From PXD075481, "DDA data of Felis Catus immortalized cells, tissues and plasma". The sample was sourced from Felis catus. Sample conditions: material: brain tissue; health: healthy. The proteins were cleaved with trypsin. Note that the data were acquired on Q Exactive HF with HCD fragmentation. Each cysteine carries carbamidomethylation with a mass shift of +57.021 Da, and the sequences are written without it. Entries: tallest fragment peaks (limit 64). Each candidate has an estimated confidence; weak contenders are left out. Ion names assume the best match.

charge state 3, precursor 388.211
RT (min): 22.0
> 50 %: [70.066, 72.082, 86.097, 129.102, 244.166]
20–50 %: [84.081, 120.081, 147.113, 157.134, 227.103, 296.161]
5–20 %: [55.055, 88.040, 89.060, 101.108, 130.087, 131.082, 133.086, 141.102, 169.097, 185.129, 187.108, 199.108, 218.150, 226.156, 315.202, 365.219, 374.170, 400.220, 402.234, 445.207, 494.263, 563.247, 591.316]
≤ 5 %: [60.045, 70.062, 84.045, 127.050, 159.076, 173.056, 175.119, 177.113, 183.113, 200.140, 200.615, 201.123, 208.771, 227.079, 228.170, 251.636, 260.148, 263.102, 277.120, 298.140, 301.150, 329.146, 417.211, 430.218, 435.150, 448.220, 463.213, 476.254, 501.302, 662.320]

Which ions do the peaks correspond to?
147.113 [y(1)], 244.166 [y(2)], 315.202 [y(3)], 402.234 [y(4)], 501.302 [y(5)], 228.170 [b(2)], 400.220 [b(4)], 200.615 [b(4)++], 662.320 [b(6)], 129.102 [y(1)-H2O], 130.087 [y(1)-NH3], 226.156 [y(2)-H2O], 301.150 [int KGD], 435.150 [int GDFD], 448.220 [int KGDF], 60.045 [imm S], 70.066 [imm P], 72.082 [imm V], 84.081 [imm K-NH3], 88.040 [imm D], 101.108 [imm K], 120.081 [imm F]

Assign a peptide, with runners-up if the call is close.
1) VKGDFDVSAPK | very strong, 99%